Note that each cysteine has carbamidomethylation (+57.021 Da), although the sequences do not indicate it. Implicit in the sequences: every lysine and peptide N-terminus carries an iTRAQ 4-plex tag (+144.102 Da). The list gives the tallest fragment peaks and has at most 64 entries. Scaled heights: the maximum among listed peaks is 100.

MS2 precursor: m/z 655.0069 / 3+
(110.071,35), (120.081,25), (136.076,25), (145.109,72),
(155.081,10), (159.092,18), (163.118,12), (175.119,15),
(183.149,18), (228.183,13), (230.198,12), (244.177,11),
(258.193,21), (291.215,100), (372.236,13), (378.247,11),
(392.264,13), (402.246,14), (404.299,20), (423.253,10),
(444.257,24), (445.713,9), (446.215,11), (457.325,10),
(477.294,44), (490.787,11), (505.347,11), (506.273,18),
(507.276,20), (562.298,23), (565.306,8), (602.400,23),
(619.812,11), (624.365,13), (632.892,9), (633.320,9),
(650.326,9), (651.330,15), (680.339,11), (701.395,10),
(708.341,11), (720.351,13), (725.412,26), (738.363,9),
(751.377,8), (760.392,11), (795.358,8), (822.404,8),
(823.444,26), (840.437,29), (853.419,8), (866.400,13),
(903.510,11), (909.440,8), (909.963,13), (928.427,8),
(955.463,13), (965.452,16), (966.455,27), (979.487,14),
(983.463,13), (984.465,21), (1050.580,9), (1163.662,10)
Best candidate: IADEKYN(deam)DTFWK
Chance of being right: 99%
PTMs: deamidation on N7
Formula: C83[13C]9H135N18[15N]3O26
Calculated mass: 1962.0100 Da
Precursor error: -5.7 ppm
Bond coverage: 9 of 11
From protein: Endoplasmin (Hsp90b1, P08113)
Order taken from the database: A2-D3, E4-K5
Ions assigned: 120.081 (immonium F), 136.076 (immonium Y), 145.109 (tag ion), 159.092 (immonium W), 230.198 (a1), 258.193 (b1), 291.215 (y1), 423.253 (b5++), 444.257 (b3), 477.294 (y2), 562.298 (b7++), 619.812 (b8++), 624.365 (y3), 680.339 (int DEKY), 725.412 (y4), 751.377 (y9-H2O++), 760.392 (y9++), 840.437 (y5), 853.419 (y11++), 955.463 (y6)

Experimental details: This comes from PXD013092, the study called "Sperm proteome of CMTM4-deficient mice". The biological source of the sample is Mus musculus. Sample conditions: material: sperm; itraq mix: Cmtm4 knockout and wild type. The proteins underwent trypsin digestion. Instrument for these spectra: Q Exactive.